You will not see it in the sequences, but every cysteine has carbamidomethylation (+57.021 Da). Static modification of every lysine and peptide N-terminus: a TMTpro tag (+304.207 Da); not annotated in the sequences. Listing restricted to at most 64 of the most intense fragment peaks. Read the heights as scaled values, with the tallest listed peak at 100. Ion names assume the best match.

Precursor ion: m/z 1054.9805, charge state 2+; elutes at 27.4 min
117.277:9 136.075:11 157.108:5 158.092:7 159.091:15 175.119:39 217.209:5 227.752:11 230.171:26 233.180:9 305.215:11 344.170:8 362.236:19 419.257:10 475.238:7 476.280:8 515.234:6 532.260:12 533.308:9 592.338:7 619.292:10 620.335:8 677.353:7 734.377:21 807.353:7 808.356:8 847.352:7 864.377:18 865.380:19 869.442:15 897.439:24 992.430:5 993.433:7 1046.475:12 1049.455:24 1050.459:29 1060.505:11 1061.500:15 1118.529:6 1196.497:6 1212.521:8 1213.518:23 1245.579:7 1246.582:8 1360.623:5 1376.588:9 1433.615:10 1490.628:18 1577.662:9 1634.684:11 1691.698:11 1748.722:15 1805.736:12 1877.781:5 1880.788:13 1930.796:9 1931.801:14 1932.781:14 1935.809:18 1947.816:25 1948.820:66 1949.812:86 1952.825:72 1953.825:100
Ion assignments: 175.119 y1 +R, 475.238 y4 +GGW, 532.260 y5 +G, 619.292 y6 +S, 807.353 y8 +GM, 864.377 y9 +G, 992.430 y10 +Q, 1049.455 y11 +G, 1212.521 y12 +Y, 362.236 b1 +G, 419.257 b2 +G, 476.280 b3 +G, 533.308 b4 +G, 620.335 b5 +S, 677.353 b6 +G, 734.377 b7 +G, 897.439 b8 +Y, 1060.505 b9 +Y, 1245.579 b11 +GQ, 157.108 y1-18, 158.092 y1-17, 344.170 y2-17, 515.234 y5-17, 847.352 y9-17, 592.338 a5, 869.442 a8, 1046.475 precursor-17^2, 136.075 imm. Y, 159.091 imm. W, 305.215 whole tag, 865.380 y9+i, 1050.459 y11+i, 1246.582 b11+i
Interpretation: GGGGSGGYYGQGGMSGGGWR (0.99)
PTMs: only the fixed ones; Elemental formula: C83[13C]7H130N26[15N]2O29S; Error: +0.5 ppm; Intensity explained: 39%; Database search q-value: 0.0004; Protein match: Heterogeneous nuclear ribonucleoprotein H3 (HNRNPH3, P31942); Protein positions: 324-343; Precursor neutral mass: 2107.946 Da

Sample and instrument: In terms of species, the sample is from Homo sapiens. Sample details: material: cells. enzyme=trypsin. Method used for fragmentation: HCD.